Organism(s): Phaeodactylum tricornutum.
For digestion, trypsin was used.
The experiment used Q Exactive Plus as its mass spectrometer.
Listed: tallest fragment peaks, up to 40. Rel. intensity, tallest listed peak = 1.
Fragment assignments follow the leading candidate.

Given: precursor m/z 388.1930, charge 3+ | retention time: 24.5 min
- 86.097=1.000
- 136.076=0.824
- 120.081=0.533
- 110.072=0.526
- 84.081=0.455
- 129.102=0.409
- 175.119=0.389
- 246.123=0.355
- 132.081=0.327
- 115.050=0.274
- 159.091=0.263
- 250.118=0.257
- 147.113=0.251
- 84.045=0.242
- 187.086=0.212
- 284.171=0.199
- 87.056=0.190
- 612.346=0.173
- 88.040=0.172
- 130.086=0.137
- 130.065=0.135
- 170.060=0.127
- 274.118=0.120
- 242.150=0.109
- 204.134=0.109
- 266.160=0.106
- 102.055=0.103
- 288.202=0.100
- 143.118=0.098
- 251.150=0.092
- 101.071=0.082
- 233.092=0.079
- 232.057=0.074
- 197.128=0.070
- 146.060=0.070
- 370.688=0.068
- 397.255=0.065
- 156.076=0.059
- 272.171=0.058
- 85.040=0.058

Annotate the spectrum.
147.113 y1; 284.171 y2; 397.255 y3; 612.346 y5; 274.118 b2; 129.102 y1-H2O; 130.086 y1-NH3; 266.160 y2-H2O; 246.123 a2; 242.150 QL internal; 251.150 LH internal; 84.045 Q-NH3 immonium; 84.081 K-NH3 immonium; 86.097 L/I immonium; 87.056 N immonium; 101.071 Q immonium; 110.072 H immonium; 136.076 Y immonium; 159.091 W immonium

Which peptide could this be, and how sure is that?
SWNYSQLHK
Conf.: 0.98